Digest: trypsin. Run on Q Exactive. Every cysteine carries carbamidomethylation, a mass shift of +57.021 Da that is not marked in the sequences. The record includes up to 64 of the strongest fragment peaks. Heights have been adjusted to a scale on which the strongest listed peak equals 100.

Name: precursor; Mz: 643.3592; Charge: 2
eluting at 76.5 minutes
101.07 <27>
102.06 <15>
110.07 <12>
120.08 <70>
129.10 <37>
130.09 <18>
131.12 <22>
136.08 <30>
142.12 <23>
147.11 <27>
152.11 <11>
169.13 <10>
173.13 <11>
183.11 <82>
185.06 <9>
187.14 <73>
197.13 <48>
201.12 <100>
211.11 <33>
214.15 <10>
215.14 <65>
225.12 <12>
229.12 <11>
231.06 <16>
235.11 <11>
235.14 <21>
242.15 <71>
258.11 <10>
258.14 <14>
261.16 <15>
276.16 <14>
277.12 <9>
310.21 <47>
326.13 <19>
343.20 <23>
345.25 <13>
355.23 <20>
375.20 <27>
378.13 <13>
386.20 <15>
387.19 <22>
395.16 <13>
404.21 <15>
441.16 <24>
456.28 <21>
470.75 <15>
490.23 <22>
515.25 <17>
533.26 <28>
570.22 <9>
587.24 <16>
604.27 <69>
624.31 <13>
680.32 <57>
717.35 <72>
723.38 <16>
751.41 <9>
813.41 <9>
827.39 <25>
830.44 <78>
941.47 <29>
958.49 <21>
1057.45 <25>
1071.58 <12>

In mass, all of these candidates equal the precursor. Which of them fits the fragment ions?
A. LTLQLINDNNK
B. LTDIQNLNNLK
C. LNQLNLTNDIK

LTLQLINDNNK, listed as A. b and y ion matches: 11 for A, 3 for B and 1 for C.

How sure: very strong
Fragment matches:
830.44: y7
187.14: a2
717.35: y6
604.27: y5
215.14: b2
197.13: b2-H2O
310.21: b3-H2O
129.10: y1-H2O
941.47: y8-NH3
375.20: y3
147.11: y1
101.07: Q immonium
343.20: internal TLQ
490.23: y4
958.49: y8
456.28: b4
355.23: internal LQL
130.09: y1-NH3
587.24: y5-NH3
261.16: y2
470.75: y8-H2O(2+)
1071.58: y9
813.41: y7-NH3